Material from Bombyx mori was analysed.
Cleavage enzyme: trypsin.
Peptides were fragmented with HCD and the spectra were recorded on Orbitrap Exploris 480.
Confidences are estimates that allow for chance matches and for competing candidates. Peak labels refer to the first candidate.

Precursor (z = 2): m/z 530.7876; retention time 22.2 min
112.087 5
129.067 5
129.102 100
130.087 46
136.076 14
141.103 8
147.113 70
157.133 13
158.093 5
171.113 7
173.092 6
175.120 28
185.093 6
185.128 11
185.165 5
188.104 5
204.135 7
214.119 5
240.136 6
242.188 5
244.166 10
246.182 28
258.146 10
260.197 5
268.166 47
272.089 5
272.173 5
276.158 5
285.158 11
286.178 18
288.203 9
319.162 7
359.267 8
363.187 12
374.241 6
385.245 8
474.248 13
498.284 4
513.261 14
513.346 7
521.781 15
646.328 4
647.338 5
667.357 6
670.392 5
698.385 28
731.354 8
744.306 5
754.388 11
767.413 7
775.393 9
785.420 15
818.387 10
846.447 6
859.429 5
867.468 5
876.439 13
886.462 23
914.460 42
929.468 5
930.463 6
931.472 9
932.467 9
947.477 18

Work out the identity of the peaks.
m/z 147.113: y1
m/z 276.158: y2
m/z 363.187: y3
m/z 876.439: y7
m/z 947.477: y8
m/z 474.248: y8^2
m/z 185.128: b2
m/z 698.385: b6
m/z 785.420: b7
m/z 914.460: b8
m/z 129.102: y1-H2O
m/z 130.087: y1-NH3
m/z 258.146: y2-H2O
m/z 859.429: y7-NH3
m/z 929.468: y8-H2O
m/z 930.463: y8-NH3
m/z 767.413: b7-H2O
m/z 157.133: a2
m/z 286.178: a3
m/z 670.392: a6
m/z 886.462: a8
m/z 521.781: p-H2O^2
m/z 112.087: immonium R-NH3

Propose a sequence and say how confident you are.
LAERVESEK
Probability correct: 99%
Competing matches: none

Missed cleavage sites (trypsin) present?
1, C-terminal to R4.

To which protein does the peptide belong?
ribose-5-phosphate isomerase (110384695, A0A8R2AI06), residues 40 to 48.

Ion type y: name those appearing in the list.
y1, y2, y3, y7 and y8.

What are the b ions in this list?
b2, b6, b7 and b8.